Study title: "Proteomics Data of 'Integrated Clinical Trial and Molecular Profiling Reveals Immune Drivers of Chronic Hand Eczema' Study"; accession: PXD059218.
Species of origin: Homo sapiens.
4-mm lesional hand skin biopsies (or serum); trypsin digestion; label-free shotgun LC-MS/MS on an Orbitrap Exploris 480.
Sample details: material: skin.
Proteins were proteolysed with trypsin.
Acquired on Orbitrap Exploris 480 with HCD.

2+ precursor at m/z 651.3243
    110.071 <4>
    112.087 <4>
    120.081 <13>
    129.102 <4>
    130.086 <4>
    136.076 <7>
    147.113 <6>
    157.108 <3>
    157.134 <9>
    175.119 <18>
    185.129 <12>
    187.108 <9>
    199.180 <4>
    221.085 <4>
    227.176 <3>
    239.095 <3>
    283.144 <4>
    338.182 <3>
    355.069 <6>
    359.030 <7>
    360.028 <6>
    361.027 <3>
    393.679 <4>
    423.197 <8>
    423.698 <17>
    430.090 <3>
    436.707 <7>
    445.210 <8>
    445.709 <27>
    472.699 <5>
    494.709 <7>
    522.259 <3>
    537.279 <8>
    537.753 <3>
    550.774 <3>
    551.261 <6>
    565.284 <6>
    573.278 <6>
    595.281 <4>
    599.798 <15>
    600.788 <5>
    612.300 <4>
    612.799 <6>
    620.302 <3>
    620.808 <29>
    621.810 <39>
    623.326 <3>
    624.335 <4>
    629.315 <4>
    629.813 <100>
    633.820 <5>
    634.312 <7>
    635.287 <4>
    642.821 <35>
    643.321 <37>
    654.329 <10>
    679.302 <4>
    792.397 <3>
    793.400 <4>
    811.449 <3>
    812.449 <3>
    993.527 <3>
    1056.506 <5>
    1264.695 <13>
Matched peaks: {"y1": 175.119, "y2": 338.182, "b2": 185.129, "b6": 679.302, "y1-H2O": 157.108, "a2": 157.134, "p-NH3++": 642.821, "imm. R-NH3": 112.087, "imm. Y": 136.076, "p-NH3++ isotope": 643.321}
Best hit: LALDVEIATYR and a calcium ion in place of two protons (+37.947 Da), position not fixed by the fragments
Probability correct: 40%
Observed mass: 1300.634 Da